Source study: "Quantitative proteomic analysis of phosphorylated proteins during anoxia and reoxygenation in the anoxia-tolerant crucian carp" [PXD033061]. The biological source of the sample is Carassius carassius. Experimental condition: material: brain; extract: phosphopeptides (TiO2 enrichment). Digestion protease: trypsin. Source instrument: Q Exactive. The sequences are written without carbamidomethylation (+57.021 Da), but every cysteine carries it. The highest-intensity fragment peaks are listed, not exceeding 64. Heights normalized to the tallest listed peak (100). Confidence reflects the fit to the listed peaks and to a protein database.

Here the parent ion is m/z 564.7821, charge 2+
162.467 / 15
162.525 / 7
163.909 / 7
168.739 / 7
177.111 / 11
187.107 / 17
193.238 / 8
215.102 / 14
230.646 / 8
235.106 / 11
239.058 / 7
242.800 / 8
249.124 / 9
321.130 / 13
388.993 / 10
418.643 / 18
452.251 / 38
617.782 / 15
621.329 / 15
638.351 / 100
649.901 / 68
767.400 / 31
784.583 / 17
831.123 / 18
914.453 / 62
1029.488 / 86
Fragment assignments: 452.251: y4, 638.351: y6, 767.400: y7, 914.453: y8, 1029.488: y9, 215.102: b2, 621.329: y6-NH3, 187.107: a2
Assignment: VDFESVFGTK
Chance of being right: 99%
Monoisotopic mass: 1127.5499 Da
Explained intensity: 59%
Bonds covered: 5 of 9
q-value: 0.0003
Measured neutral mass: 1127.550 Da